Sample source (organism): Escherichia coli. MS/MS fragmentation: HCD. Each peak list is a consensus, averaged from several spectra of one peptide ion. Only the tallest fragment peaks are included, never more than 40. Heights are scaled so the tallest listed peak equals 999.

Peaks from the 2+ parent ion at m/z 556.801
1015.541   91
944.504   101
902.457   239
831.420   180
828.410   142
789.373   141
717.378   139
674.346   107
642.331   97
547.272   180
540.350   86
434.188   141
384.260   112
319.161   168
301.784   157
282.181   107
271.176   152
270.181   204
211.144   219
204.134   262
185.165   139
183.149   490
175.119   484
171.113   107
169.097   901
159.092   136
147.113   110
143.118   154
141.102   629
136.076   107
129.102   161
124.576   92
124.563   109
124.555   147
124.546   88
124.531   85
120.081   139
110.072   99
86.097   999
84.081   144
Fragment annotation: 147.113 y1, 204.134 y2, 319.161 y3, 434.188 y4, 547.272 y5, 717.378 y7, 831.420 y8, 944.504 y9, 1015.541 y10, 169.097 b2, 282.181 b3, 129.102 y1-H2O, 141.102 a2, 143.118 GI-CO internal, 171.113 GI internal, 84.081 imm K-NH3, 86.097 imm L/I
Proposed peptides:
  PAINGILDDGK (99%)
PTMs: none
Monoisotopic mass: 1111.5873 Da
Protein: Elongation factor G (fusA, P0A6M8)
Location: 293-303
Organism: Escherichia coli